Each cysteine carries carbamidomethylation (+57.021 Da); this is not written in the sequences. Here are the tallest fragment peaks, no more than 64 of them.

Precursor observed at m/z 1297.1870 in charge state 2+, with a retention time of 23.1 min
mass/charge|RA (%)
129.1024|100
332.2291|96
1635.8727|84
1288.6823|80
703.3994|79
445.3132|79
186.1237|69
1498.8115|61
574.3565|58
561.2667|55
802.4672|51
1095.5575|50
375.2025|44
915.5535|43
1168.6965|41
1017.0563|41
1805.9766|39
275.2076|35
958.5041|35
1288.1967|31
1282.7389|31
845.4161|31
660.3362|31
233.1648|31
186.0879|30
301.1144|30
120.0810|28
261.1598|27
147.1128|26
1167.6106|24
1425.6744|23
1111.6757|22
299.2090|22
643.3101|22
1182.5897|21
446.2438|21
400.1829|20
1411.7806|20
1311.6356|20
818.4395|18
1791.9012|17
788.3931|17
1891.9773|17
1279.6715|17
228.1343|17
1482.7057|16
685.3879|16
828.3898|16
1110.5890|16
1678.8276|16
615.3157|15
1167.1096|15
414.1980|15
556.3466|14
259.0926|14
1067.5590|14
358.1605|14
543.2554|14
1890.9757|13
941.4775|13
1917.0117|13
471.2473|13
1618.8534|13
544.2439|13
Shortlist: {"FLNADVQGIHSENGPVLVEELGKK": 0.99}
Explained intensity: 96%
Backbone bonds with an ion: 21 of 23
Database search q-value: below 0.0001
From protein: OTU domain-containing protein 4 (OTUD4, Q01804)
Protein's organism: Homo sapiens
Residues whose order the peaks leave open: F1-L2, P15-V16
Ion assignments:
120.0810	Imm-F
129.1024	y1-H2O
147.1128	y1
186.0879	internal NA
186.1237	internal GK
228.1343	internal LN
233.1648	a2
259.0926	internal EE
261.1598	b2
275.2076	y2
299.2090	internal LGK
301.1144	internal NAD
332.2291	y3
358.1605	internal VEE
375.2025	b3
400.1829	internal NADV
414.1980	internal LNAD
445.3132	y4
446.2438	b4
471.2473	internal LVEE
543.2554	b5-H2O
544.2439	b5-NH3
556.3466	y5-H2O
561.2667	b5
574.3565	y5
643.3101	b6-NH3
660.3362	b6
685.3879	y6-H2O
703.3994	y6
788.3931	b7
802.4672	y7
818.4395	y15²⁺
828.3898	b8-NH3
845.4161	b8
915.5535	y8
941.4775	b9-NH3
958.5041	b9
1017.0563	y19²⁺
1067.5590	a10
1095.5575	b10
1111.6757	y10
1167.1096	y22²⁺
1167.6106	y22²⁺ M+1
1168.6965	y11
1182.5897	b11
1282.7389	y12
1288.6823	precursor-NH3²⁺
1311.6356	b12
1411.7806	y13
1425.6744	b13
1482.7057	b14
1498.8115	y14
1618.8534	y15-NH3
1635.8727	y15
1678.8276	b16
1791.9012	b17
1805.9766	y17
1890.9757	b18
1891.9773	b18 M+1
1917.0117	y18-NH3

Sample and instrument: The sample was prepared from Homo sapiens. Recorded for this sample: strain: Panc-1; material: pancreatic ductal adenocarcinoma cells; treatment: pull-down with bait Flag-PAI-1; extract: anti-Flag immunoprecipitate. Protease for the digest: trypsin. MS instrument: Q Exactive Plus | fragmentation: HCD.